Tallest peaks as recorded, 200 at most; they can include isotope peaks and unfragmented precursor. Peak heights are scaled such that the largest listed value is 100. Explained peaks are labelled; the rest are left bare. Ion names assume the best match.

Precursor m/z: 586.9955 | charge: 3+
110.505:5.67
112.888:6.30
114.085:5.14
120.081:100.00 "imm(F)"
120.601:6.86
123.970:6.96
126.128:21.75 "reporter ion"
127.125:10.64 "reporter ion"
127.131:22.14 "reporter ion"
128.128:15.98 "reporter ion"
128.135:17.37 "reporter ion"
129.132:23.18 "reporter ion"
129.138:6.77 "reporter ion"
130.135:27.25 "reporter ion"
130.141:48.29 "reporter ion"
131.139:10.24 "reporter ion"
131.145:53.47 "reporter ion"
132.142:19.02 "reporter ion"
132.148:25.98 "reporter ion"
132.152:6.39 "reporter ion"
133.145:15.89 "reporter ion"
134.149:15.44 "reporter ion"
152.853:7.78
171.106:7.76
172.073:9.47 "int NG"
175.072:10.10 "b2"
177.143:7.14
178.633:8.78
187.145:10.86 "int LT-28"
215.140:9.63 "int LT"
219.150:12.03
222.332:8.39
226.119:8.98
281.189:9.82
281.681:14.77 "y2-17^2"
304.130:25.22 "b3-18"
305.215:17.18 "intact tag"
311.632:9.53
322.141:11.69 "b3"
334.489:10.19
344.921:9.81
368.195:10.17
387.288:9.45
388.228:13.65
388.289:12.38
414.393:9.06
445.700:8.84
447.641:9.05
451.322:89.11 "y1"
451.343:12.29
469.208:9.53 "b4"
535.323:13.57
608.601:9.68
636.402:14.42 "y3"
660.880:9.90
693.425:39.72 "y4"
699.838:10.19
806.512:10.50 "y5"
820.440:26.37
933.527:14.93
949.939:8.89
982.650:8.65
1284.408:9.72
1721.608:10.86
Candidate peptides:
* SSFFVNGLTLGGQK[TMTpro] 0.99
Elemental formula: C74[13C]7H128N18[15N]2O23 | Precursor error: +0.6 ppm | Bond coverage: 7 of 13 | From protein: Profilin-1 (Pfn1, P62962) | Location: 57-70 | Species: Mus musculus | Measured neutral mass: 1757.965 Da

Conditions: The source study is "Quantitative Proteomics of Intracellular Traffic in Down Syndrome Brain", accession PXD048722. Source organism: Mus musculus. Experimental condition: strain: Ts65Dn x B6C3F1 offspring; material: cerebral cortex synaptic fraction; extract: Triton-insoluble synaptic fraction. Proteolysis was carried out with trypsin. Note that the instrument was Orbitrap Fusion.